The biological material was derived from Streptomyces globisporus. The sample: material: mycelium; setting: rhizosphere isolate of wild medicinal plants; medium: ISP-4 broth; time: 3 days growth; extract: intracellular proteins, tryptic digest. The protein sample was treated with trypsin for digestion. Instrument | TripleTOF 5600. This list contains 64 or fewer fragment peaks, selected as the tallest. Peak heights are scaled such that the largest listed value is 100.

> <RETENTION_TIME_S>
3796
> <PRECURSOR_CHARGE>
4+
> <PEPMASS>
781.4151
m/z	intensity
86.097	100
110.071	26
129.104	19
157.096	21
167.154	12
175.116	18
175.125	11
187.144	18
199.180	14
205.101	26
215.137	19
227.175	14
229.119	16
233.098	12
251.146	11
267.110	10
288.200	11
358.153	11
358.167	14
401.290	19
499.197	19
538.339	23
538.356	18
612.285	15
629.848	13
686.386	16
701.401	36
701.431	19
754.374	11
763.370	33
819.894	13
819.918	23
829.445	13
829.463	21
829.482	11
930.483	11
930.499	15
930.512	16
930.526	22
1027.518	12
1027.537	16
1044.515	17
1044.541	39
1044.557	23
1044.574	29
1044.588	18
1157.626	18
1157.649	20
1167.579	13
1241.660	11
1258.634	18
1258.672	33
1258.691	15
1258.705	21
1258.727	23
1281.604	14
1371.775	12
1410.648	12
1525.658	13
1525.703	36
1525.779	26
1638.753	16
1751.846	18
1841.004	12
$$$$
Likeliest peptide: TMEHLGLKEEIEDILITLNTQYHLIR
ID confidence: 99%
Chemical formula: C139H228N36O43S
Monoisotopic mass: 3121.6482 Da
Share of listed intensity explained: 52%
Cleavages seen: 16 of 25
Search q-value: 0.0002
From protein: Roadblock/LC7 domain-containing protein (SGL43_06853, A0ABM9H811)
Residues: 60-85
Taxon: Streptomyces globisporus
Ions assigned:
- y1, 175.116
- y2, 288.200
- y3, 401.290
- y4, 538.339
- y5, 701.401
- y6, 829.463
- y7, 930.512
- y8, 1044.557
- y9, 1157.649
- y10, 1258.691
- y10²⁺, 629.848
- y11, 1371.775
- y11²⁺, 686.386
- b2, 233.098
- b4, 499.197
- b5, 612.285
- b13, 1525.703
- b13²⁺, 763.370
- b14²⁺, 819.894
- y8-NH3, 1027.537
- y10-NH3, 1241.660
- a2, 205.101
- int. IT-CO, 187.144
- int. IL-CO, 199.180
- int. IT, 215.137
- int. IL, 227.175
- int. DI, 229.119
- int. EH, 267.110
- imm L/I, 86.097
- imm H, 110.071